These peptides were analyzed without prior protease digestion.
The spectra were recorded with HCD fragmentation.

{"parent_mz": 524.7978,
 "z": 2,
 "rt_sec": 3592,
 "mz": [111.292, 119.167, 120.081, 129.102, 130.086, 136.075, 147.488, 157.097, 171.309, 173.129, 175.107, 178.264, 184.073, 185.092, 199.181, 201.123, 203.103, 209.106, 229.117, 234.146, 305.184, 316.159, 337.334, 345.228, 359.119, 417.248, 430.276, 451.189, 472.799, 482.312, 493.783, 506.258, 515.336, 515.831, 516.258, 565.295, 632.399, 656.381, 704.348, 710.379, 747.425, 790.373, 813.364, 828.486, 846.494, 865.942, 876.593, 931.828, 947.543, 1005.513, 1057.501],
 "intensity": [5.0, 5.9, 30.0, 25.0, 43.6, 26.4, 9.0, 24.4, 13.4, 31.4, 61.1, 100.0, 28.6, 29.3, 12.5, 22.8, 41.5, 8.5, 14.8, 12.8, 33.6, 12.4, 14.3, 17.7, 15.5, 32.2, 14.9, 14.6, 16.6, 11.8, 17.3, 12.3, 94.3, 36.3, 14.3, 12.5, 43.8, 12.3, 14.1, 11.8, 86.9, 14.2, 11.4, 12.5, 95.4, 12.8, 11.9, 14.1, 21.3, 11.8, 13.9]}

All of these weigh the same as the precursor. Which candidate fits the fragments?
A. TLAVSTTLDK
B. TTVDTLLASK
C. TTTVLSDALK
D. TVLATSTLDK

Select B (TTVDTLLASK). Matched ions (b and y): 1 for A, 7 for B, 3 for C and 2 for D.

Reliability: near certain
Peak identities: 129.102 is y(1)-H2O, 130.086 is y(1)-NH3, 175.107 is a(2), 185.092 is b(2)-H2O, 203.103 is b(2), 234.146 is y(2), 305.184 is y(3), 632.399 is y(6), 747.425 is y(7), 828.486 is y(8)-H2O, 846.494 is y(8), 947.543 is y(9)